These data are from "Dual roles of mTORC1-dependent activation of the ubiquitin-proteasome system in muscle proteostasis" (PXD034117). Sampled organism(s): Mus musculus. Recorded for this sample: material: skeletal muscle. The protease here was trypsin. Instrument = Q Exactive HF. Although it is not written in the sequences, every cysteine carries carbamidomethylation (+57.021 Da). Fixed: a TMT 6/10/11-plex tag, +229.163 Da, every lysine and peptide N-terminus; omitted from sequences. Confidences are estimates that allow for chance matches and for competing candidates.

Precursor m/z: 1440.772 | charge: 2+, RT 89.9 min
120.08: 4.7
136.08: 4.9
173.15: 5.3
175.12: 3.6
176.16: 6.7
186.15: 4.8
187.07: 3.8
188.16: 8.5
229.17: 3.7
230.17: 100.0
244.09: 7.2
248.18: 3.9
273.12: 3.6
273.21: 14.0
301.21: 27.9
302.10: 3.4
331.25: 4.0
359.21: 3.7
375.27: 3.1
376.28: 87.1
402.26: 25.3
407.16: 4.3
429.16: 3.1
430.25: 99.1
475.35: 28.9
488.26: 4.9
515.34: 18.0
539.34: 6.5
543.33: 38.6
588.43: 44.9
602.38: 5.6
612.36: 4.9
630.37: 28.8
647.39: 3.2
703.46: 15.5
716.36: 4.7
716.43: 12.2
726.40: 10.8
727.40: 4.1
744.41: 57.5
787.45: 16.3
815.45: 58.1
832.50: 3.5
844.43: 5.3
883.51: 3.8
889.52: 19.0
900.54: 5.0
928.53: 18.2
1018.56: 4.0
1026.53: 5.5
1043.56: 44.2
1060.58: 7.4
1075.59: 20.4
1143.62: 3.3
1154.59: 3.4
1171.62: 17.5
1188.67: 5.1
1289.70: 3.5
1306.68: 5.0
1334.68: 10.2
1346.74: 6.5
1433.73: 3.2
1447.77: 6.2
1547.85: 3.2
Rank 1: AEISNAIDQYVTGTIGEGEDLVK - very strong, 99%
Modifications: only the fixed ones
Protein match: Bifunctional purine biosynthesis protein ATIC (Atic, Q9CWJ9)
Protein positions: 485-507
Taxon: Mus musculus
Measured neutral mass: 2879.529 Da
Order taken from the database: G13-T14
What each peak is: 136.08 imm(Y), 187.07 internal GE, 230.17 whole tag, 244.09 internal DQ, 273.12 internal SNA, 273.21 a1, 301.21 b1, 302.10 internal GED, 376.28 y1, 402.26 a2, 407.16 internal DQY, 430.25 b2, 475.35 y2, 515.34 a3, 543.33 b3, 588.43 y3, 612.36 b4-H2O, 630.37 b4, 703.46 y4, 726.40 b5-H2O, 744.41 b5, 787.45 a6, 815.45 b6, 832.50 y5, 889.52 y6, 900.54 a7, 928.53 b7, 1018.56 y7, 1026.53 b8-NH3, 1043.56 b8, 1075.59 y8, 1143.62 a9, 1154.59 b9-NH3, 1171.62 b9, 1188.67 y9, 1306.68 a10, 1334.68 b10, 1346.74 y11, 1447.77 y12